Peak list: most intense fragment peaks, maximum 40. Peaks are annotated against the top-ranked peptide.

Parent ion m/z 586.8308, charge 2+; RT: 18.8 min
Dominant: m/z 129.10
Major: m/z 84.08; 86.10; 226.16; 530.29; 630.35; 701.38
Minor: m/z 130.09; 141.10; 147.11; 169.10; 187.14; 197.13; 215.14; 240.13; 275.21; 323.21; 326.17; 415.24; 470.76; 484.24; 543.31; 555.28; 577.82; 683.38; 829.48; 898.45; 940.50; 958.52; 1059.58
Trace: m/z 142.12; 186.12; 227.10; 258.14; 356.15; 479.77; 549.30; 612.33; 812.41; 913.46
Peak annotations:
- imm K-NH3, 84.08
- imm L/I, 86.10
- y_1-H2O, 129.10
- y_1-NH3, 130.09
- internal AP-CO, 141.10
- y_1, 147.11
- internal AP, 169.10
- a_2, 187.14
- b_2-H2O, 197.13
- b_2, 215.14
- internal PE, 227.10
- internal EK-H2O, 240.13
- internal EK, 258.14
- y_2, 275.21
- b_3-H2O, 326.17
- internal PEE, 356.15
- y_7²⁺, 415.24
- y_8-H2O²⁺, 470.76
- y_8²⁺, 479.77
- internal PEEK, 484.24
- y_9²⁺, 530.29
- b_5, 543.31
- parent-H2O²⁺, 577.82
- y_5-H2O, 612.33
- y_5, 630.35
- y_6-H2O, 683.38
- y_6, 701.38
- y_7, 829.48
- b_8, 898.45
- y_8, 958.52
- y_9, 1059.58
Suggested sequence: ITEKAPEEKK
Posterior probability: 99%
Theoretical neutral mass: 1171.6449 Da
Intensity explained: 88%
Precursor neutral mass: 1171.647 Da

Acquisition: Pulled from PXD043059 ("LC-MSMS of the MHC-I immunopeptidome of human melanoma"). The sample derives from Homo sapiens. A protease was not used on the sample before the peptides were measured. Spectra were acquired on orbitrap.